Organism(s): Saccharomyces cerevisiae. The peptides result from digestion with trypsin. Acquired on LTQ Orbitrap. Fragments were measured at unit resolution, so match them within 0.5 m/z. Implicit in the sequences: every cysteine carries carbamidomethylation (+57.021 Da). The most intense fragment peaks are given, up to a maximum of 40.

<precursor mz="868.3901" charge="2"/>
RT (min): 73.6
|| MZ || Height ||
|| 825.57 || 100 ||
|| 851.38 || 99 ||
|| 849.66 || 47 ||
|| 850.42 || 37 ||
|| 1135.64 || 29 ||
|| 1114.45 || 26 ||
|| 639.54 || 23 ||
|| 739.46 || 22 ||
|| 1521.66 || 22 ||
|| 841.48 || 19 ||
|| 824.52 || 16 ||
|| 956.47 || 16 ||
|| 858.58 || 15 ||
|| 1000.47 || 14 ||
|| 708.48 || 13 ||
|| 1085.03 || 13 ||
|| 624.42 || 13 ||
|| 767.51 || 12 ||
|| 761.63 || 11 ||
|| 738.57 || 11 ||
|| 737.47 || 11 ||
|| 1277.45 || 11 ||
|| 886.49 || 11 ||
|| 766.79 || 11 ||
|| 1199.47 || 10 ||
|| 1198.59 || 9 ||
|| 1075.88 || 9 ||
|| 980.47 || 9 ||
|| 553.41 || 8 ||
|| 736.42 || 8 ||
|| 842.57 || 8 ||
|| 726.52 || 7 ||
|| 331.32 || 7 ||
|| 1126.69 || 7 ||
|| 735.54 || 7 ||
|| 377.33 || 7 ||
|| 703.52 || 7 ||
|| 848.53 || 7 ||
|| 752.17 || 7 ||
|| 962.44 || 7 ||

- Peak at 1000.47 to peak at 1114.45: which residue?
  Delta = 113.98; match: asparagine (N) (residue mass 114.04).

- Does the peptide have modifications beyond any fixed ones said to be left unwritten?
  Yes. Mods: a heavy SILAC label on K15.

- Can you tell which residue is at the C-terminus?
  Lysine (K).

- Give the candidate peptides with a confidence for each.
  - TIDEYNNFDAGDLDK[Label:13C(6)] | 99%

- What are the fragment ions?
  553.41 y5; 624.42 y6; 739.46 y7; 886.49 y8; 1000.47 y9; 1114.45 y10; 639.54 y11²⁺; 1521.66 y13; 761.63 y13²⁺; 736.42 b6; 980.47 b8-NH3; 708.48 a6

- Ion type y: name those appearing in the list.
  y5, y6, y7, y8, y9, y10, y11 and y13.